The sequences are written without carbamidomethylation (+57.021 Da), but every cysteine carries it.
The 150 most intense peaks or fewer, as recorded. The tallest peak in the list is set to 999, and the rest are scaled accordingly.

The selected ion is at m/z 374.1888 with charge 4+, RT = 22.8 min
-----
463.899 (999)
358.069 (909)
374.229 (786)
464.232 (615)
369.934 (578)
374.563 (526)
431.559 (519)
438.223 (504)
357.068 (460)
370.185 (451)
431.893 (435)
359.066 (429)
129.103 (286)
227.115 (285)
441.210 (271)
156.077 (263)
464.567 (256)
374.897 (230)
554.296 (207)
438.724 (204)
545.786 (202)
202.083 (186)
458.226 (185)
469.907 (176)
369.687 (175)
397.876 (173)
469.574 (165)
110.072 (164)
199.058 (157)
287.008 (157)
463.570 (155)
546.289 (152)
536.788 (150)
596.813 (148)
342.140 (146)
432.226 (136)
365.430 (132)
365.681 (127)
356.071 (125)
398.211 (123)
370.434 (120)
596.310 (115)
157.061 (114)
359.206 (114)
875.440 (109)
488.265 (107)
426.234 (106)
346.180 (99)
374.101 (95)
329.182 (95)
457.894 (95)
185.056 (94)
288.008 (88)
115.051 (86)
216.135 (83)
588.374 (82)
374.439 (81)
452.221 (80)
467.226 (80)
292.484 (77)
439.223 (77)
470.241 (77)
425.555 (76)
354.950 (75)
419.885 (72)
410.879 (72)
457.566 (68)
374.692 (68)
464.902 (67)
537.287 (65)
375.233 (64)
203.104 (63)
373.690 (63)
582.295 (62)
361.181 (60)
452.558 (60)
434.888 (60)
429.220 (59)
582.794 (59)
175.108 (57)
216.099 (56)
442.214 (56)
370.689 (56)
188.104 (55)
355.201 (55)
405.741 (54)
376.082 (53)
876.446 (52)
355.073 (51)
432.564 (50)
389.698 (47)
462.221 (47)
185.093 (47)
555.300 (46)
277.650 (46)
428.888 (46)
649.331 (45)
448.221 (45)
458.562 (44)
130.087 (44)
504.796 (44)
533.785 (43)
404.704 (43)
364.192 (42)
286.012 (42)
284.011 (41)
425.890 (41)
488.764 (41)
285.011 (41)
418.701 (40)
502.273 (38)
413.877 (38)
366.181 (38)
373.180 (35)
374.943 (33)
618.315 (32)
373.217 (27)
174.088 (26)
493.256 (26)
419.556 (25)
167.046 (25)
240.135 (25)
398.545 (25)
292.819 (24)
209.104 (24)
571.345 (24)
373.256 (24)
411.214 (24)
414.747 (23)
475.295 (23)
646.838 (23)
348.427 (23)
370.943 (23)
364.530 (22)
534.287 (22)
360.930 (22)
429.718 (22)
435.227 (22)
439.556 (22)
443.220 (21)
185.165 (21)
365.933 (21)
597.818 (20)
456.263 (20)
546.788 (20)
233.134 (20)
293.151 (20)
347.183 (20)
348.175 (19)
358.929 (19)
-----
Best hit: SNTTSKPSHLVDAH
Match probability: 99%
Precursor mass error: -0.6 ppm
Backbone bonds with an ion: 13 of 13
Species: Homo sapiens
Measured neutral mass: 1492.726 Da
Order not fixed by the main ion series: none
What each peak is:
156.077,y1
227.115,y2
342.140,y3
441.210,y4
554.296,y5
277.650,y5++
346.180,y6++
389.698,y7++
875.440,y8
438.223,y8++
292.484,y8+++
502.273,y9++
545.786,y10++
364.192,y10+++
596.310,y11++
397.876,y11+++
646.838,y12++
431.559,y12+++
469.574,y13+++
202.083,b2
209.104,y2-H2O
429.220,y8-H2O++
185.056,b2-NH3
174.088,a2
369.687,parent-H2O++++
369.934,parent-NH3++++
649.331,internal PSHLVD
110.072,imm. H
292.819,y8+++ isotope
293.151,y8+++ 2nd isotope
370.185,parent-NH3++++ isotope
370.434,parent-NH3++++ 2nd isotope
370.689,parent-NH3++++ 3rd isotope
398.211,y11+++ isotope
398.545,y11+++ 2nd isotope
429.718,y8-H2O++ isotope
431.893,y12+++ isotope
432.226,y12+++ 2nd isotope
432.564,y12+++ 3rd isotope
438.724,y8++ isotope
439.223,y8++ 2nd isotope
442.214,y4 isotope
443.220,y4 2nd isotope
469.907,y13+++ isotope
470.241,y13+++ 2nd isotope
546.289,y10++ isotope
546.788,y10++ 2nd isotope
555.300,y5 isotope
596.813,y11++ isotope
876.446,y8 isotope

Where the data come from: organism=Homo sapiens. Precursor fragmentation: HCD.